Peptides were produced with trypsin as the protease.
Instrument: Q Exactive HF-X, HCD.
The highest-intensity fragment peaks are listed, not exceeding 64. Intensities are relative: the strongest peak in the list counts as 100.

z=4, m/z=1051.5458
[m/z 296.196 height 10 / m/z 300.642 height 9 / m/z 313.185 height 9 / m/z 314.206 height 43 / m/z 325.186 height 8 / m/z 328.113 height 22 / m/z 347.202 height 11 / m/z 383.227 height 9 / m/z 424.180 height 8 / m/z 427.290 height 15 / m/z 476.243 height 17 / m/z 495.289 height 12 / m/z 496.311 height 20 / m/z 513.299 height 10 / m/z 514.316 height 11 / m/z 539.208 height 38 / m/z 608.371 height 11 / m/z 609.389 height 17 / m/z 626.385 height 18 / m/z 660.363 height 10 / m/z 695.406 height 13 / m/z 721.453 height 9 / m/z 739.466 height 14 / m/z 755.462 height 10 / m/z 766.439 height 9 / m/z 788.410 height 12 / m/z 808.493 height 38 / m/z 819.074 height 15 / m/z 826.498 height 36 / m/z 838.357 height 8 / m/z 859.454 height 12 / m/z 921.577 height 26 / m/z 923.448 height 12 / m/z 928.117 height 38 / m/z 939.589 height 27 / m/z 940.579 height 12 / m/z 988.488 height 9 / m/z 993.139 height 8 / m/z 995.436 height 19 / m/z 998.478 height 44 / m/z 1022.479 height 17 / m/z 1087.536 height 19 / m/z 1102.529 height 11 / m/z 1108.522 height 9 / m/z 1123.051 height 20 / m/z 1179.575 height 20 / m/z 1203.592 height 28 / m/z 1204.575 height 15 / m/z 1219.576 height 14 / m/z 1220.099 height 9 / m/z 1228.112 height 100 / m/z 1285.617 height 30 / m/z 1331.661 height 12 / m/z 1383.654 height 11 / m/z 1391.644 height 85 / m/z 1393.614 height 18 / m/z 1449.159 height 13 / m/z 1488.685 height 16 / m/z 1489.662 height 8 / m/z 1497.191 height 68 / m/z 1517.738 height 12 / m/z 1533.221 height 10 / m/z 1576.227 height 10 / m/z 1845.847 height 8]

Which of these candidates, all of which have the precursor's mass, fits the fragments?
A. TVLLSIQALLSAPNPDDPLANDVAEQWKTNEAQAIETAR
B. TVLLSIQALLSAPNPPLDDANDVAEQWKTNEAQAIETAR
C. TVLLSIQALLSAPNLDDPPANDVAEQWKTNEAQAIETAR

A, i.e. TVLLSIQALLSAPNPDDPLANDVAEQWKTNEAQAIETAR.

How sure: confident
Peak assignments:
1228.112 → y(22)^2+
1391.644 → y(25)^2+
1497.191 → y(27)^2+
998.478 → y(27)^3+
314.206 → b(3)
808.493 → b(8)-H2O
539.208 → int PNPDD
928.117 → y(25)^3+
826.498 → b(8)
1285.617 → y(23)^2+
1203.592 → y(11)
939.589 → b(9)
921.577 → b(9)-H2O
328.113 → int PDD
1123.051 → y(20)^2+
496.311 → b(5)-H2O
1179.575 → y(21)^2+
1087.536 → y(19)^2+
476.243 → y(4)
609.389 → b(6)-H2O
1488.685 → y(27)-NH3^2+
819.074 → y(22)^3+
427.290 → b(4)
1219.576 → y(22)-NH3^2+
923.448 → y(16)^2+
1517.738 → y(13)
788.410 → y(7)
859.454 → y(8)
1331.661 → y(12)
514.316 → b(5)
1102.529 → y(10)
347.202 → y(3)
660.363 → y(6)
755.462 → b(7)
296.196 → b(3)-H2O
1576.227 → y(29)^2+
988.488 → y(9)
313.185 → int IQA
424.180 → int PNPD